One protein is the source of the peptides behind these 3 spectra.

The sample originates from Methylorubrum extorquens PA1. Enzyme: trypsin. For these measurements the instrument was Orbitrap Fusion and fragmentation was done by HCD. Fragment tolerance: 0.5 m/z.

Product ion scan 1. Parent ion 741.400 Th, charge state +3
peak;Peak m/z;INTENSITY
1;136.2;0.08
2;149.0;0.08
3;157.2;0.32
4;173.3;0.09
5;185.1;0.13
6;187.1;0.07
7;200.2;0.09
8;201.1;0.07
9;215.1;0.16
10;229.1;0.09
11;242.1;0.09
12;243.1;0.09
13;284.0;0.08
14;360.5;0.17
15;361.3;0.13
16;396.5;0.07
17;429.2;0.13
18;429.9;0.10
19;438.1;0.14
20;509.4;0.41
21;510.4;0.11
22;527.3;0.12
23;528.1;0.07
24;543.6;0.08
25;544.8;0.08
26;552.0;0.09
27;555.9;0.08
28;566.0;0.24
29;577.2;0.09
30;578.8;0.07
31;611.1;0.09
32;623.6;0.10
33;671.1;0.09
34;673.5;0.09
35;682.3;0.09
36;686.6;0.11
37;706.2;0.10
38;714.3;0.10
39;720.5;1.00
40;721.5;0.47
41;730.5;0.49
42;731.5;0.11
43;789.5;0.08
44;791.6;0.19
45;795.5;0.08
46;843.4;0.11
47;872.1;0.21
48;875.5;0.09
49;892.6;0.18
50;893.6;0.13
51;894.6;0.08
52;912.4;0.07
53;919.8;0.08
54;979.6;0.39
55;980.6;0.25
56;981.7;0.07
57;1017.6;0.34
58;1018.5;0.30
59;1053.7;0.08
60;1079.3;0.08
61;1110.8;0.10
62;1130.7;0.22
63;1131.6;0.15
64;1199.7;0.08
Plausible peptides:
- LEREFNLDLISTAPSVVYR - 0.99
Assigned peaks:
623.6 → y5
720.5 → y6
396.5 → y7^2
892.6 → y8
979.6 → y9
200.2 → b3^2
789.5 → b6
1017.6 → b8
509.4 → b8^2
1130.7 → b9
566.0 → b9^2
157.2 → y1-H2O
875.5 → y8-NH3
215.1 → a2
791.6 → y7 or b14-H2O^2
136.2 → Y immonium
721.5 → y6 iso1
980.6 → y9 iso1
1131.6 → b9 iso1

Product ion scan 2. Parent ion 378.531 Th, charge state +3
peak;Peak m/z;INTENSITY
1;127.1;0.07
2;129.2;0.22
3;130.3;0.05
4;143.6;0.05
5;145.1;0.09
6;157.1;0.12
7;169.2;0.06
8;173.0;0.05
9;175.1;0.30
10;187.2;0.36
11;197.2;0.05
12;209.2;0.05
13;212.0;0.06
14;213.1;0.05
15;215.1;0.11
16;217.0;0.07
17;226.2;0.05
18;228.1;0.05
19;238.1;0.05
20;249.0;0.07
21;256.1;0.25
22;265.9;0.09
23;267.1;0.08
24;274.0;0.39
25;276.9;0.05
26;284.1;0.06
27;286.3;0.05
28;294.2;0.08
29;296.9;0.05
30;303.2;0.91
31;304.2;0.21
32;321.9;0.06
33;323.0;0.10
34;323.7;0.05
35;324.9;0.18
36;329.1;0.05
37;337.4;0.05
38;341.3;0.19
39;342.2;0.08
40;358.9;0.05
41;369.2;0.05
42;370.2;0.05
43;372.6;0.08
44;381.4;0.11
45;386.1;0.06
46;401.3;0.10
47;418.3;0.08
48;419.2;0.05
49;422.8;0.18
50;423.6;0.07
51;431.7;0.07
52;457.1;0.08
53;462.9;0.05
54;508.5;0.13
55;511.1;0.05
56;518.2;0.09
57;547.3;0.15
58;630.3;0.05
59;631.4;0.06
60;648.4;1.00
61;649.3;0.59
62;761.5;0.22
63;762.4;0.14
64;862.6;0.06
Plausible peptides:
- VGDTITEDKR - 0.99
Assigned peaks:
175.1 → y1
303.2 → y2
418.3 → y3
547.3 → y4
648.4 → y5
324.9 → y5^2
761.5 → y6
381.4 → y6^2
431.7 → y7^2
518.2 → y9^2
157.1 → b2
187.2 → b4^2
294.2 → b6^2
401.3 → y3-NH3
630.3 → y5-H2O
422.8 → y7-H2O^2

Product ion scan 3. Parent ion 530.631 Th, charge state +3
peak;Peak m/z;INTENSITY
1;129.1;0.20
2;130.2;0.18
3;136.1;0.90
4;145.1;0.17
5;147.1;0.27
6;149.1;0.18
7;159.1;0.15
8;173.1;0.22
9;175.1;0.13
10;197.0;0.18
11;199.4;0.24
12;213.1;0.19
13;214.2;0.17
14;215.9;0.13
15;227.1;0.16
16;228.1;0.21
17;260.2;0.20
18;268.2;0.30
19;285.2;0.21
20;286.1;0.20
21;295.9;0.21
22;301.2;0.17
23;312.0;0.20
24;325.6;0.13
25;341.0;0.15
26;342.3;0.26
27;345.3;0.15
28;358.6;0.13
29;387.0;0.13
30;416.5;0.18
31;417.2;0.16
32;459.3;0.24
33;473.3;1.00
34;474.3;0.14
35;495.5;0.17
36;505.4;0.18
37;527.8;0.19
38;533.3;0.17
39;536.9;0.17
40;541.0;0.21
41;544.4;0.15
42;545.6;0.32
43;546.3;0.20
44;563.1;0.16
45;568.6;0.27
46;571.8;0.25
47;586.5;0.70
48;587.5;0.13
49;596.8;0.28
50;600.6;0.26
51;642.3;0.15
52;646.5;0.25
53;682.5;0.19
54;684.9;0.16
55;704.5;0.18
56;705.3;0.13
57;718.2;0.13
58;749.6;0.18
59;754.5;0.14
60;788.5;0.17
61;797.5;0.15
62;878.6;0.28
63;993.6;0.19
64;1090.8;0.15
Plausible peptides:
- ATILTPDEYLGGVLK - 0.99
Assigned peaks:
147.1 → y1
260.2 → y2
416.5 → y4
473.3 → y5
586.5 → y6
749.6 → y7
878.6 → y8
993.6 → y9
1090.8 → y10
545.6 → y10^2
173.1 → b2
129.1 → y1-H2O
342.3 → y3-NH3
268.2 → b3-H2O
145.1 → a2
136.1 → Y immonium
474.3 → y5 iso1
587.5 → y6 iso1

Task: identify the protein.
Elongation factor 4 (lepA, B7KR78).

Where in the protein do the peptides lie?
VGDTITEDKR (275-284), LEREFNLDLISTAPSVVYR (360-378), ATILTPDEYLGGVLK (411-425).

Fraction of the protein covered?
7% coverage, from 44 of 601 residues.